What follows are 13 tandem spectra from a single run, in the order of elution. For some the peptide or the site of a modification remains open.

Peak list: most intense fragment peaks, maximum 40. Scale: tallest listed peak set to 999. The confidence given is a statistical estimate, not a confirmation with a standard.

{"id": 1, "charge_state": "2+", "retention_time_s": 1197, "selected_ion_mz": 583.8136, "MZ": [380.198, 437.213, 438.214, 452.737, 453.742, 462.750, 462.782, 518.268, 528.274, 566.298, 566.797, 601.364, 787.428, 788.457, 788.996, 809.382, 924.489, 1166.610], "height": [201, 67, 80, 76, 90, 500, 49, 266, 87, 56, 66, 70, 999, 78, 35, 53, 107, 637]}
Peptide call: LEHGEELLAR [90%]
Modified residues: none
Cleavages seen: 4 of 9
Protein's organism: Chlamydomonas reinhardtii
Neutral mass: 1165.613 Da
Labelled peaks:
ion	m/z
y_7	787.428
parent	1166.610
y_8 2+	462.750
y_9-H2O 2+	518.268
b_3	380.198
y_8	924.489
y_8-H2O 2+	453.742
y_5	601.364
b_4	437.213

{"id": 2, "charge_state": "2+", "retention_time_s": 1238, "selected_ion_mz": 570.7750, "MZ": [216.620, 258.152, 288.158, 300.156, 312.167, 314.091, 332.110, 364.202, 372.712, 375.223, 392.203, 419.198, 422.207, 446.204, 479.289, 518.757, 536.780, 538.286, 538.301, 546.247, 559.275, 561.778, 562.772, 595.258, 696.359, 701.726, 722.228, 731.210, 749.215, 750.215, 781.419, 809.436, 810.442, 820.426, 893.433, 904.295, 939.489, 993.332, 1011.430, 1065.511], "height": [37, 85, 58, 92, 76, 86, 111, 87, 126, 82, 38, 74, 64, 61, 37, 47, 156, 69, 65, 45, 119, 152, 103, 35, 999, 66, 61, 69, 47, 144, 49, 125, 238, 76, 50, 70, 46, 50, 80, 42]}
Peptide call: DSEIGTYVEK [90%]
Modified residues: none
Cleavages seen: 4 of 9
Neutral mass: 1139.535 Da
Labelled peaks:
ion	m/z
y_6	696.359
parent-H2O 2+	561.778
y_7	809.436
b_3	332.110
int EIG	300.156
y_3	375.223
y_4	538.286

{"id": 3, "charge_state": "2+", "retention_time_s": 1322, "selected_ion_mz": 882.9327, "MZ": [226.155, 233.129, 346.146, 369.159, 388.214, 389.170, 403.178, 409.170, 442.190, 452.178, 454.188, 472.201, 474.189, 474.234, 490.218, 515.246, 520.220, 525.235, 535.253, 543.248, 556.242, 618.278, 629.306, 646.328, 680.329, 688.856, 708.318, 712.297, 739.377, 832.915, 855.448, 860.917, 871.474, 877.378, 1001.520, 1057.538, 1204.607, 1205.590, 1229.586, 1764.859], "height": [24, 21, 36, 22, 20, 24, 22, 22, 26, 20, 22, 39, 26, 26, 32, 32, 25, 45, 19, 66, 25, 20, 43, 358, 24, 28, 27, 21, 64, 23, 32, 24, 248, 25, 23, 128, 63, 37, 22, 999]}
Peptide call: TGETTAFGEPKPGPYGR [90%]
Modified residues: none
Cleavages seen: 7 of 16
Protein's organism: Chlamydomonas reinhardtii
Neutral mass: 1763.851 Da
Labelled peaks:
ion	m/z
parent	1764.859
y_6	646.328
y_8	871.474
y_10	1057.538
b_6-H2O	543.248
y_14 2+	739.377
y_11	1204.607
y_6-NH3	629.306
b_5-H2O	472.201
b_5	490.218
y_13 2+	688.856
b_7	708.318
int PK	226.155
y_13-NH3 2+	680.329
b_4	389.170
int ETTA	403.178

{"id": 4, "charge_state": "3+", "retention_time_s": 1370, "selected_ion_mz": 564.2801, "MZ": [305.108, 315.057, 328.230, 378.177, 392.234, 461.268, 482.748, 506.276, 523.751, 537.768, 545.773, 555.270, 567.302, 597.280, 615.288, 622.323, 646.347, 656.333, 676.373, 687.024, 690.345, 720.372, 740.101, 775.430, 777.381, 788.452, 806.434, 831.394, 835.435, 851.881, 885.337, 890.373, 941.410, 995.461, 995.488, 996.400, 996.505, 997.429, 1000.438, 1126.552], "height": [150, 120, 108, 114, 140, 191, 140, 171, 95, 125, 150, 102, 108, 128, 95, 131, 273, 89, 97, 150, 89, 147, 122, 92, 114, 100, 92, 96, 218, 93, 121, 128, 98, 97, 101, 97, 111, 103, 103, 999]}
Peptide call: HDFSAPDFKEVKDR [90%]
Modified residues: none
Cleavages seen: 4 of 13
Protein's organism: Chlamydomonas reinhardtii
Neutral mass: 1689.818 Da
Labelled peaks:
ion	m/z
y_5	646.347
y_7 2+	461.268
y_13 2+	777.381
y_9 2+	567.302

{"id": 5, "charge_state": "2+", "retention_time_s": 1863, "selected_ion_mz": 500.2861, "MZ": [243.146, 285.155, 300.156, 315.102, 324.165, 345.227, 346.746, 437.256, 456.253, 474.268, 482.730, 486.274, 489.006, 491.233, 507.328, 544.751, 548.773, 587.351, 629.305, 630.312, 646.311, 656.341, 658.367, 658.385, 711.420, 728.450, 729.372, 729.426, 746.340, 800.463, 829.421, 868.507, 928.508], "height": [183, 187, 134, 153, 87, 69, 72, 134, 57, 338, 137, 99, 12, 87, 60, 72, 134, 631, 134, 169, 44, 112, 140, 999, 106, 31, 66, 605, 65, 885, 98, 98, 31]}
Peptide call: AGAAAALEGLR [99%]
Modified residues: none
Cleavages seen: 6 of 10
Protein's organism: Chlamydomonas reinhardtii
Neutral mass: 998.558 Da
Labelled peaks:
ion	m/z
y_6	658.385
y_8	800.463
y_5	587.351
y_7	729.426
y_4	474.268
int AAAA	285.155
int LEG	300.156
y_7-H2O	711.420
b_5-H2O	324.165
y_3	345.227
y_4-H2O	456.253

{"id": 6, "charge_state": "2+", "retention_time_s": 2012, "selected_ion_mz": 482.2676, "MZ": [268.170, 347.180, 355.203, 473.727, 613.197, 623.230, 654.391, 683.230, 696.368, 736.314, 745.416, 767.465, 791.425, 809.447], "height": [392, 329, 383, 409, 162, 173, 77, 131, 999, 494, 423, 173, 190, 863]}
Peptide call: GPLSAYSLR [90%]
Modified residues: none
Cleavages seen: 3 of 8
Protein's organism: Chlamydomonas reinhardtii
Neutral mass: 962.521 Da
Labelled peaks:
ion	m/z
y_6	696.368
y_7	809.447
b_3	268.170
b_4	355.203

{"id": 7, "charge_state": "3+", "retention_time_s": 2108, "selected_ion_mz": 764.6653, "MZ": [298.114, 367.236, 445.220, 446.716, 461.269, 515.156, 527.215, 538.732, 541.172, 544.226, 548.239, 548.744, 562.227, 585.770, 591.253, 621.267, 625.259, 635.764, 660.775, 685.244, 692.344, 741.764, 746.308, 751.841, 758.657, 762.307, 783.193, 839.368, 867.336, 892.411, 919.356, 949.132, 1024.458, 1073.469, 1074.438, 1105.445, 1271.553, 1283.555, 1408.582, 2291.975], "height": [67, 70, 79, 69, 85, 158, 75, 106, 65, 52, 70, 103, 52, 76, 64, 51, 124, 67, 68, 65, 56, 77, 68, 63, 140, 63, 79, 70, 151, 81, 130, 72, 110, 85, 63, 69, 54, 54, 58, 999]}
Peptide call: EGGC[Carbamidomethyl]EKEFNAFMDC[Carbamidomethyl]GVKGEK [60%]
Neutral mass: 2290.974 Da
Labelled peaks:
ion	m/z
parent	2291.975
b_5-H2O	515.156
parent-H2O 3+	758.657
b_8-H2O	919.356
y_19-NH3 2+	1073.469
y_4	461.269
y_8	892.411
int C[Carbamidomethyl]GVK	445.220
y_10 2+	585.770
y_8 2+	446.716
b_10-NH3	1105.445
y_13 2+	751.841

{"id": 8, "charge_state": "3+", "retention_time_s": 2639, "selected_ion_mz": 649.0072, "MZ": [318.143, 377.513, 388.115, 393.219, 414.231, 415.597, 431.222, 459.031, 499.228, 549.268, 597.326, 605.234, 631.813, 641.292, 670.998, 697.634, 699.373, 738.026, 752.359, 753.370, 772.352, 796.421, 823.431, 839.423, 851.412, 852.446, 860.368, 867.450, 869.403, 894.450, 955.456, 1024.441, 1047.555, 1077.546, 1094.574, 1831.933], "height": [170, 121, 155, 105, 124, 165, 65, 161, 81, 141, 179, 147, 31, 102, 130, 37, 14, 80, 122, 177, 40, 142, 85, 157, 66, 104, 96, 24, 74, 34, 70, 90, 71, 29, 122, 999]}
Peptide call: IPGYTGYVQGLQETYKK [90%]
Modified residues: none
Cleavages seen: 6 of 16
Protein's organism: Chlamydomonas reinhardtii
Neutral mass: 1944.000 Da
Labelled peaks:
ion	m/z
y_16	1831.933
y_10 2+	597.326
int PGY	318.143
y_14 2+	839.423
y_6	796.421
b_7	752.359
y_9	1094.574
a_8	823.431
b_8	851.412
b_4	431.222
y_9-NH3	1077.546

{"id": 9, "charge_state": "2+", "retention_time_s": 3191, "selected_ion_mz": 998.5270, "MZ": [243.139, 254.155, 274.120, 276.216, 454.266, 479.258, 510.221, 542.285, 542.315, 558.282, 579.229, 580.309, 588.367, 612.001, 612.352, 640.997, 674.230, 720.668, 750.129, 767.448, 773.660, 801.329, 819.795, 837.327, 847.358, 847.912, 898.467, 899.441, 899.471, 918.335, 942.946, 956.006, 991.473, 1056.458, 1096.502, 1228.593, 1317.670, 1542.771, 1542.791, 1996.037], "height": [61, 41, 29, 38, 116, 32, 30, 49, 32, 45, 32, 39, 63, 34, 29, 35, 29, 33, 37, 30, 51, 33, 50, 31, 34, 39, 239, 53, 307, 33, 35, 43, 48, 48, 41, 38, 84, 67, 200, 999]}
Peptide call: TVPGVPQPDTWTEVVDKK [60%]
Neutral mass: 1995.039 Da
Labelled peaks:
ion	m/z
parent	1996.037
y_16 2+	898.467
b_5	454.266
y_11	1317.670
y_13	1542.771
y_5	588.367

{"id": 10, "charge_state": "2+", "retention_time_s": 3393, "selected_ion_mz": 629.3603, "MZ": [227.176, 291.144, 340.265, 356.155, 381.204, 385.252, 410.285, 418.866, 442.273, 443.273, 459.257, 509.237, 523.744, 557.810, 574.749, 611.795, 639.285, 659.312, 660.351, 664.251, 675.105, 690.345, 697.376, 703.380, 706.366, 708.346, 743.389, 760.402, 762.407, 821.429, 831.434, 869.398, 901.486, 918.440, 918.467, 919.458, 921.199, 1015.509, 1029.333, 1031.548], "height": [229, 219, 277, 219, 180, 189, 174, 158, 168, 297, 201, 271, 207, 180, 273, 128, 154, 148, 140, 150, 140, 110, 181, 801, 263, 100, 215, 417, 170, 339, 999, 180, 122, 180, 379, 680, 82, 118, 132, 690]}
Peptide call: LLLSAGPFTGGPK [99%]
Modified residues: none
Cleavages seen: 6 of 12
Protein's organism: Chlamydomonas reinhardtii
Neutral mass: 1256.706 Da
Labelled peaks:
ion	m/z
y_9	831.434
y_7	703.380
y_11	1031.548
y_8	760.402
y_10	918.467
b_3	340.265
b_2	227.176
y_5	459.257

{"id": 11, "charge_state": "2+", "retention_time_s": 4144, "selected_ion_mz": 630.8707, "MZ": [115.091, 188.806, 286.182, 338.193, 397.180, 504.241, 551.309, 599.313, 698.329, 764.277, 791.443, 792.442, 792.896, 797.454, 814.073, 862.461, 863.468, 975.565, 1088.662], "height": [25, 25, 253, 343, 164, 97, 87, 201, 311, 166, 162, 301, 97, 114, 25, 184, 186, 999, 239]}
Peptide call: TAILAGDFLLAR [90%]
Modified residues: none
Cleavages seen: 4 of 11
Protein's organism: Chlamydomonas reinhardtii
Neutral mass: 1259.727 Da
Labelled peaks:
ion	m/z
y_9	975.565
y_10	1088.662
y_8 isotope	863.468
y_8	862.461
y_7	791.443

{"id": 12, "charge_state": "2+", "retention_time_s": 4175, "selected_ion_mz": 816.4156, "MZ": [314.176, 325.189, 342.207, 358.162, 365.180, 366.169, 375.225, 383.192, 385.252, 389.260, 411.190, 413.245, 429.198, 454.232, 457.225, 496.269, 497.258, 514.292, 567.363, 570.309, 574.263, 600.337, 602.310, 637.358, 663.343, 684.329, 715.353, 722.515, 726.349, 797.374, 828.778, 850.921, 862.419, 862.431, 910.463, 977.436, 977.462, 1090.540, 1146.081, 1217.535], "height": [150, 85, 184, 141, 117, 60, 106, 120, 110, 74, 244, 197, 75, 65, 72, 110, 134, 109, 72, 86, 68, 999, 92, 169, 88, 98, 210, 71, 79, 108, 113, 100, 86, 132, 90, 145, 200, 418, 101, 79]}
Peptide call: EALDLLDFDPQVEK [99%]
Modified residues: none
Cleavages seen: 8 of 13
Protein's organism: Chlamydomonas reinhardtii
Neutral mass: 1630.817 Da
Labelled peaks:
ion	m/z
y_5	600.337
y_9	1090.540
b_4-H2O	411.190
y_6	715.353
y_8	977.462
b_6-H2O	637.358
b_3	314.176
y_7	862.431
y_3	375.225
y_10 2+	602.310
int PQV	325.189
b_4	429.198
int PQVE	454.232

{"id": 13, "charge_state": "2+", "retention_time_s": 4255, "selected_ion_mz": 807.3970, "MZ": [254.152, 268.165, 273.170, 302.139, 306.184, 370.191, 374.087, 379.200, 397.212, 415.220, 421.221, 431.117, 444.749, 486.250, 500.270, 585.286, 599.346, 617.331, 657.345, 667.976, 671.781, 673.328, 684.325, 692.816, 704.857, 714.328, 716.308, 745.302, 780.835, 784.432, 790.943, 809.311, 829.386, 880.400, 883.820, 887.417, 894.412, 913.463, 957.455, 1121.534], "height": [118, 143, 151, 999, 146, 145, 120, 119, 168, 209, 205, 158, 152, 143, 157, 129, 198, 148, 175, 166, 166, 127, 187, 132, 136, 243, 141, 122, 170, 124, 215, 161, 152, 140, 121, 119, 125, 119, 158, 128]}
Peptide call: DVISAIDDGAIEIPDA [90%]
Modified residues: none
Cleavages seen: 6 of 15
Neutral mass: 1612.779 Da
Labelled peaks:
ion	m/z
y_3	302.139
b_4	415.220
b_6	599.346
y_6	657.345
b_4-H2O	397.212
b_10	957.455
b_8	829.386
b_5	486.250

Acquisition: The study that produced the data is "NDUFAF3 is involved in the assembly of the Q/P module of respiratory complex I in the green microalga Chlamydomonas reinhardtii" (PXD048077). The biological material was derived from Chlamydomonas reinhardtii. Sample conditions: material: purified mitochondria; extract: immunoprecipitation eluate. The proteins underwent trypsin digestion. Data acquired on Q Exactive.